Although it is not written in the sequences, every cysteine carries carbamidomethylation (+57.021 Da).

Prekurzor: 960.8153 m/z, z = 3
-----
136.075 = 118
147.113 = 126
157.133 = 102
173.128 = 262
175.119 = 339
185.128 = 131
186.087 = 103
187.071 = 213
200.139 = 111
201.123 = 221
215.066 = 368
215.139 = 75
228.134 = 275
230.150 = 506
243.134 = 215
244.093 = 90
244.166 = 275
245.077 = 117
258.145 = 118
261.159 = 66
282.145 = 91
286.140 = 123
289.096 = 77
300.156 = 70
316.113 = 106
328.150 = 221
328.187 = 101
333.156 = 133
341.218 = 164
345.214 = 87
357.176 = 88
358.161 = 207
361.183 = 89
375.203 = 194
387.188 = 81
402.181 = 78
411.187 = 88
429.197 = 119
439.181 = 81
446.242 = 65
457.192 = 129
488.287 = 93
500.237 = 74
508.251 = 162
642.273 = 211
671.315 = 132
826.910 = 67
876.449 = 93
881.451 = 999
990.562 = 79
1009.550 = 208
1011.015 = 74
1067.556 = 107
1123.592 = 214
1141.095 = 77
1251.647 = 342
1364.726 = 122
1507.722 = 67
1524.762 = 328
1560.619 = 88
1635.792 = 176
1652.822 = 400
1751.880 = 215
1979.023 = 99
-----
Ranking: {"(ac)-GDLENAFLNLVQCIQNKPLYFADR": "99%"}
Mods: acetylation on the N-terminus
Elemental formula: C129H198N34O39S
Precursor error: -1.2 ppm
Cleavages seen: 17 of 23
Measured neutral mass: 2879.424 Da
Stretches of unproven order: G1-D2, N5-A6, F7-L8, N9-L10, P18-L19, A22-D23
Annotation: Imm-Y (136.075), y1 (175.119), internal NA (186.087), a2 (187.071), internal LN-CO (200.139), b2 (215.066), internal LE-CO (215.139), internal LN (228.134), internal LE (243.134), internal EN (244.093), internal FL (261.159), internal QC (289.096), a3 (300.156), b3 (328.150), internal NAF (333.156), internal LNL (341.218), internal LEN (357.176), internal DLE (358.161), y3 (361.183), internal FLN (375.203), internal QCI (402.181), a4 (429.197), b4-H2O (439.181), internal NAFL (446.242), b4 (457.192), internal FLNL (488.287), y4 (508.251), b6 (642.273), y5 (671.315), y13²⁺ (826.910), y14²⁺ (876.449), y7 (881.451), y8 (1009.550), y9 (1123.592), y10 (1251.647), y11 (1364.726), y12-NH3 (1507.722), y12 (1524.762), y13-NH3 (1635.792), y13 (1652.822), y14 (1751.880), y16 (1979.023)

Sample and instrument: Sample source (organism): Homo sapiens. Sample conditions: clinical group: histologically normal; time: fetal; material: heart; extract: SDS-PAGE gel protein fractionation; method: gel fractionation, LTQ Orbitrap Velos; fraction: 18. Digestion was done with trypsin. Which fragmentation method? HCD.